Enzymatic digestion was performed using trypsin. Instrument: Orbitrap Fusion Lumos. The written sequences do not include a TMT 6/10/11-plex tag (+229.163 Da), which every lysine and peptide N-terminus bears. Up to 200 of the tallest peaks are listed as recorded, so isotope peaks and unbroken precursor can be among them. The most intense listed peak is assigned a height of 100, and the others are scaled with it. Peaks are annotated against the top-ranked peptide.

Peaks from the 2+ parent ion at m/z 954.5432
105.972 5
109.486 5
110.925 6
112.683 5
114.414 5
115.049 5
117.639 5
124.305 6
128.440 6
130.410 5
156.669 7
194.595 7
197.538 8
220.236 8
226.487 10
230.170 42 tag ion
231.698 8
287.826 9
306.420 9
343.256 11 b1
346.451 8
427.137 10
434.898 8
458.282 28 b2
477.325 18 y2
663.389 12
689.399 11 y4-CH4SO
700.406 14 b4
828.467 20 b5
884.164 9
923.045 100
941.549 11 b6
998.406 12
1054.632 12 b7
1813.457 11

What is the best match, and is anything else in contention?
LDLEQLLTM(ox)ETK (99%)